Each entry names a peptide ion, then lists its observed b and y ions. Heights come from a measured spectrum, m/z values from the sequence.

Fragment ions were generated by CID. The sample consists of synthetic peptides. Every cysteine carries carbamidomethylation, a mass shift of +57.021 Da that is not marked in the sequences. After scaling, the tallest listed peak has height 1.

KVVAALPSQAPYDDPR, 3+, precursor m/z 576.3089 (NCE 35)
1258.606	0.001 "y11"
1225.694	0.001 "b12"
1145.522	0.004 "y10"
1062.631	0.001 "b11"
1048.469	0.006 "y9"
965.578	0.323 "b10"
961.437	0.013 "y8"
894.541	0.088 "b9"
833.379	0.131 "y7"
799.912	0.014 "y15++"
766.482	0.037 "b8"
762.342	1.000 "y6"
750.378	0.018 "y14++"
728.378	0.789 "b14++"
700.844	0.034 "y13++"
679.450	0.015 "b7"
670.864	0.037 "b13++"
665.325	0.056 "y12++"
665.289	0.056 "y5"
629.807	0.182 "y11++"
613.351	0.023 "b12++"
582.397	0.246 "b6"
531.819	0.070 "b11++"
524.738	0.003 "y9++"
502.226	0.040 "y4"
483.293	0.772 "b10++"
481.222	0.042 "y8++"
469.313	0.412 "b5"
447.774	0.107 "b9++"
417.193	0.138 "y7++"
398.276	0.038 "b4"
387.199	0.024 "y3"
381.674	0.496 "y6++"
340.229	0.006 "b7++"
333.148	0.002 "y5++"
327.239	0.026 "b3"
272.172	0.717 "y2"
235.160	0.008 "b5++"
228.171	0.009 "b2"
194.103	0.005 "y3++"
175.119	0.020 "y1"

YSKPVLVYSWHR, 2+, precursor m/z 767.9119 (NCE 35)
1371.753	0.001 "y11"
1360.705	0.082 "b11"
1284.721	0.023 "y10"
1223.646	0.023 "b10"
1156.626	1.000 "y9"
1059.573	0.059 "y8"
1037.567	0.029 "b9"
960.505	0.176 "y7"
950.535	0.039 "b8"
847.421	0.200 "y6"
787.471	0.082 "b7"
748.353	0.316 "y5"
688.403	0.072 "b6"
686.380	0.073 "y11++"
680.856	0.037 "b11++"
642.864	0.325 "y10++"
612.327	0.015 "b10++"
585.289	0.096 "y4"
578.817	0.111 "y9++"
575.319	0.029 "b5"
530.290	0.021 "y8++"
519.287	0.012 "b9++"
498.257	0.041 "y3"
480.756	0.012 "y7++"
476.250	0.019 "b4"
424.214	0.007 "y6++"
394.239	0.003 "b7++"
379.198	0.040 "b3"
312.178	0.015 "y2"
251.103	0.016 "b2"

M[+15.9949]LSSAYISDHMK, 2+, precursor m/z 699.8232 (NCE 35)
1252.534	0.145 "b11"
1251.604	0.093 "y11"
1138.520	1.000 "y10"
1121.493	0.169 "b10"
1051.488	0.668 "y9"
984.434	0.080 "b9"
964.456	0.336 "y8"
893.419	0.842 "y7"
869.407	0.145 "b8"
782.375	0.193 "b7"
730.355	0.593 "y6"
669.291	0.366 "b6"
626.306	0.115 "y11++"
617.271	0.822 "y5"
569.763	0.278 "y10++"
561.250	0.100 "b10++"
530.239	0.175 "y4"
526.247	0.124 "y9++"
506.228	0.104 "b5"
447.213	0.034 "y7++"
435.191	0.035 "b4"
415.212	0.199 "y3"
348.159	0.132 "b3"
278.153	0.101 "y2"
261.127	0.326 "b2"